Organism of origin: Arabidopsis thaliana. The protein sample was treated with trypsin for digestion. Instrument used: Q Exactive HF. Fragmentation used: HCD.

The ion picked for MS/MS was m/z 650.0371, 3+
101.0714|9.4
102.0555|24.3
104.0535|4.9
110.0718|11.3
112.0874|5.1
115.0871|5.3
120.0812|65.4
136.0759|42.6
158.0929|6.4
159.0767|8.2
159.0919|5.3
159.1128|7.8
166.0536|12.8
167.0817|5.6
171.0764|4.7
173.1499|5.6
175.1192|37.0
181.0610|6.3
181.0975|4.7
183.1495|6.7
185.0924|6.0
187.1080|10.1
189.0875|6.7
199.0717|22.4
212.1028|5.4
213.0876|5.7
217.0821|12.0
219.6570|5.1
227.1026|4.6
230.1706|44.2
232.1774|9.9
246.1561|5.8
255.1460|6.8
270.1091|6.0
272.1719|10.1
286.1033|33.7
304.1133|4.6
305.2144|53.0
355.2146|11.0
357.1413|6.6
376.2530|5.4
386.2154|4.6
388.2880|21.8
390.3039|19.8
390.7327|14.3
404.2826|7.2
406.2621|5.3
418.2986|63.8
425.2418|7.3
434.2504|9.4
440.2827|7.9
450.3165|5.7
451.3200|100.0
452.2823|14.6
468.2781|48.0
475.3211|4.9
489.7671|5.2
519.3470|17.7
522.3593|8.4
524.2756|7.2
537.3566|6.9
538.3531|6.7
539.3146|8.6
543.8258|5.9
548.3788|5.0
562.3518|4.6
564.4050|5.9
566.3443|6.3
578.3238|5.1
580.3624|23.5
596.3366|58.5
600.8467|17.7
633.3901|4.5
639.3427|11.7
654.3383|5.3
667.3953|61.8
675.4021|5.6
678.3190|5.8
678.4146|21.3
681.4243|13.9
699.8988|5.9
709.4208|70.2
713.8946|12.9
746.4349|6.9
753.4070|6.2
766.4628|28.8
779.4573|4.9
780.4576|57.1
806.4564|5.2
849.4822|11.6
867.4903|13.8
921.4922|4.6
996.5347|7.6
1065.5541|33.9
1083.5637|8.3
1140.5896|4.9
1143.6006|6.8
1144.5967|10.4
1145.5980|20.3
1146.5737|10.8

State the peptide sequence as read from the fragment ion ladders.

The precursor has m/z 650.0371 and charge 3+, which gives a neutral mass of 1947.089 Da.

y ladder, starting at 19.018 for water plus a proton, read from the C-terminus:
y1 451.3200: +432.3022 = K(+304.21)
y2 580.3624: +129.0424 = E
y3 667.3953: +87.0329 = S
y4 766.4628: +99.0675 = V
Subtract the last y ion from the whole peptide (MH+): 1181.63 = a gap (residues unknown)

b series, N-terminal residue first, counted from a proton (1.007):
b1 452.2823: +451.2750 = F with the terminal +304.21
b2 539.3146: +87.0323 = S
b3 596.3366: +57.0220 = G
b4 709.4208: +113.0842 = L/I
b5 780.4576: +71.0368 = A
b6 867.4903: +87.0327 = S
b7 996.5347: +129.0444 = E
b8 1083.5637: +87.0290 = S

From b 1083.5637, y 766.4628 and the neutral mass: 99.08 = V

Assigned peptide (tmtpro)-FSGIASESVVSEK(tmtpro), theoretical mass 1947.081 Da. The masses do not tell L from I, so that choice is not read from the ladders.

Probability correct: 0.99
Identified fragments: 102.0555 (E immonium), 120.0812 (F immonium), 159.0767 (int AS), 159.1128 (int SV-CO), 187.1080 (int SV), 189.0875 (int SE-CO), 199.0717 (int SE-H2O), 217.0821 (int SE), 286.1033 (int SES-H2O), 304.1133 (int SES), 305.2144 (tag ion), 451.3200 (y(1)+), 452.2823 (b(1)+), 539.3146 (b(2)+), 562.3518 (y(2)-H2O+), 578.3238 (b(3)-H2O+), 580.3624 (y(2)+), 596.3366 (b(3)+), 667.3953 (y(3)+), 681.4243 (a(4)+), 709.4208 (b(4)+), 766.4628 (y(4)+), 780.4576 (b(5)+), 849.4822 (b(6)-H2O+), 867.4903 (b(6)+), 996.5347 (b(7)+), 1065.5541 (b(8)-H2O+), 1083.5637 (b(8)+)